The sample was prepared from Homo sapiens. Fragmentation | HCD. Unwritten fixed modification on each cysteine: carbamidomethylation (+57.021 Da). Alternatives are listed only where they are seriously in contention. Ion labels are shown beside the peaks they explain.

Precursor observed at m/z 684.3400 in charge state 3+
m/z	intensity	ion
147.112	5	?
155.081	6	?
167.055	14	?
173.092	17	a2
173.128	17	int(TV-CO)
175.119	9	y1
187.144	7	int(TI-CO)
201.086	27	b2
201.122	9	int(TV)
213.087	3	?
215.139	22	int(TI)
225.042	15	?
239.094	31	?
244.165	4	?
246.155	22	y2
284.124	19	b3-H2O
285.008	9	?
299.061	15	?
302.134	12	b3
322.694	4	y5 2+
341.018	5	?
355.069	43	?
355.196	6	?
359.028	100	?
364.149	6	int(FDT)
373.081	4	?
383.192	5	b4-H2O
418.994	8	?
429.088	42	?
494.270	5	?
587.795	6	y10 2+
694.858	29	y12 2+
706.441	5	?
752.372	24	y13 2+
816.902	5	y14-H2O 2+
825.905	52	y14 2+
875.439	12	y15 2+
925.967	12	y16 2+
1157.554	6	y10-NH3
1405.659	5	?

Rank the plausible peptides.
* AETVFDTINAETDRLEAR (confidence 0.99)

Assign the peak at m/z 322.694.
The identity of the m/z 322.694 peak is y5 2+: the last 5 residues (RLEAR), charge 2+.

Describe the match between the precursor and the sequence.
The computed m/z is 684.3395; the error is therefore +0.7 ppm.

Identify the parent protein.
Beta-adrenergic receptor kinase 1 (GRK2, P25098), residues 522 to 539.

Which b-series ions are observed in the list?
b2 and b3.